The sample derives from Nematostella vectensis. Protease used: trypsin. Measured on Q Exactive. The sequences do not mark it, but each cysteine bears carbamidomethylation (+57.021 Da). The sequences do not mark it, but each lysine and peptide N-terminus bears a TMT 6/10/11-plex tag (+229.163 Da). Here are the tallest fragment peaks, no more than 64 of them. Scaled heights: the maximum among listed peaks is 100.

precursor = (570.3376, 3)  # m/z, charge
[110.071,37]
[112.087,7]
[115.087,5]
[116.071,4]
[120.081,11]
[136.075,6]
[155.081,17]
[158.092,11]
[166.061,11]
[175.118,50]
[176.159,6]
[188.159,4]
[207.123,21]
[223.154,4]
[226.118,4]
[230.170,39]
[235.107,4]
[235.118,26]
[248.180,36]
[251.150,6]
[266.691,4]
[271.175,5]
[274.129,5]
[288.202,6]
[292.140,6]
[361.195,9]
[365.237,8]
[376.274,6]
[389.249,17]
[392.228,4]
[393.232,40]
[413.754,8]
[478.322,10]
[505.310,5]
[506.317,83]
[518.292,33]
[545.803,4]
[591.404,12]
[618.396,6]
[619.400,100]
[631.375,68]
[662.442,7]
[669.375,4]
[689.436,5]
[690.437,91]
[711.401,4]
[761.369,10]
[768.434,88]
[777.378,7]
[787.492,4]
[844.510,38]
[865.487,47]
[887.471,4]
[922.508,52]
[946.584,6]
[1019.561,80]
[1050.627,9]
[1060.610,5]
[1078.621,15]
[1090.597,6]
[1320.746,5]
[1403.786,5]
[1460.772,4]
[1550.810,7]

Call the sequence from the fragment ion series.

With a charge of 3+, the precursor at m/z 570.3376 amounts to 1707.991 Da as a neutral molecule.

y-ion series, C-terminus onward, starting at 19.018 (water plus a proton):
y1 175.118: +156.100 = R
y2 288.202: +113.084 = L/I
y3 389.249: +101.047 = T
y4 518.292: +129.043 = E
y5 631.375: +113.083 = L/I
y6 768.434: +137.059 = H
y7 865.487: +97.053 = P
y8 922.508: +57.021 = G
y9 1019.561: +97.053 = P
y10 1090.597: +71.036 = A
From the last y ion up to MH+: 618.40 = a stretch of undetermined residues

b ions read from the N-terminal end; the starting point is a proton (1.007):
b1 393.232: +392.225 = Y with the terminal +229.16
b2 506.317: +113.085 = L/I
b3 619.400: +113.083 = L/I
b4 690.437: +71.037 = A
b5 787.492: +97.055 = P
b6 844.510: +57.018 = G
b8 1078.621: +234.111 = a mass that would fit A + Y, or F + S, or H + P
b10 1320.746: +242.125 = a mass that would fit E + L/I
What is left from the last b ion to MH+ less water: 370.24 = a stretch of undetermined residues

The spectrum matches YLLAPGPHLETLR, whose calculated mass is 1707.987 Da. The mass differences alone cannot distinguish L from I.

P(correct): 99%
Matched peaks:
* 619.400 = b3
* 690.437 = b4
* 768.434 = y6
* 506.317 = b2
* 1019.561 = y9
* 631.375 = y5
* 922.508 = y8
* 175.118 = y1
* 865.487 = y7
* 393.232 = b1
* 230.170 = intact tag
* 844.510 = b6
* 110.071 = immonium H
* 518.292 = y4
* 235.118 = internal PH
* 207.123 = internal PH-CO
* 389.249 = y3
* 155.081 = internal PG
* 1078.621 = b8
* 591.404 = a3
* 158.092 = y1-NH3
* 478.322 = a2
* 1050.627 = a8
* 365.237 = a1
* 662.442 = a4
* 112.087 = immonium R-NH3
* 251.150 = internal HL
* 288.202 = y2
* 136.075 = immonium Y
* 292.140 = internal GPH
* 1090.597 = y10
* 271.175 = y2-NH3
* 1403.786 = b11-H2O
* 1320.746 = b10
* 1060.610 = b8-H2O
* 545.803 = y10^2
* 223.154 = internal HL-CO
* 787.492 = b5
* 226.118 = internal APG
* 711.401 = b11^2